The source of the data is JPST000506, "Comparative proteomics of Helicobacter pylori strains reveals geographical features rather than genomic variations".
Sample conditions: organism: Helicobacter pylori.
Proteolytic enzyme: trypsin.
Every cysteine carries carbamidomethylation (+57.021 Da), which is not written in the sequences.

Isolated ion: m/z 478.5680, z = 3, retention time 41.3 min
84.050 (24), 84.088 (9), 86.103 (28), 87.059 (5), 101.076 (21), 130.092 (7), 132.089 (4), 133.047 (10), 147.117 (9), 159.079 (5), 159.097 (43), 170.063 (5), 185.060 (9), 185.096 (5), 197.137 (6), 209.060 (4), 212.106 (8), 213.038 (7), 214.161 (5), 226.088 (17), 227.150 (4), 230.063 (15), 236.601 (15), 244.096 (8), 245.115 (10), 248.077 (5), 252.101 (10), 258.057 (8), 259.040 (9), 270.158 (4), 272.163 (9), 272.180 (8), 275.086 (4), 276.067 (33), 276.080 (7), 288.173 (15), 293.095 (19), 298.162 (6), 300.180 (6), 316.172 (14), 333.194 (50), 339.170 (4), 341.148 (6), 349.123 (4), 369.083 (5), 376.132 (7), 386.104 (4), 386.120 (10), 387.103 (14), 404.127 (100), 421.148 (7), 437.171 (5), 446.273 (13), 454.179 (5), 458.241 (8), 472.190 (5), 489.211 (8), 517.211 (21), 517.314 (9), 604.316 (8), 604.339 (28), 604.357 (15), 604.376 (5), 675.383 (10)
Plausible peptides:
  CDQINQASALWK - near certain, 99%
Modifications: only the fixed ones | Elemental formula: C61H96N18O20S | Calculated mass: 1432.6769 Da | From protein: Chaperone protein HtpG (htpG, Q9ZMM2)
What each peak is: 147.117 = y1; 333.194 = y2; 446.273 = y3; 517.314 = y4; 604.339 = y5; 675.383 = y6; 276.067 = b2; 404.127 = b3; 517.211 = b4; 130.092 = y1-NH3; 316.172 = y2-NH3; 258.057 = b2-H2O; 386.120 = b3-H2O; 387.103 = b3-NH3; 133.047 = a1; 248.077 = a2; 376.132 = a3; 489.211 = a4; 159.079 = internal AS; 244.096 = internal DQ; 272.163 = internal SAL; 458.241 = internal SALW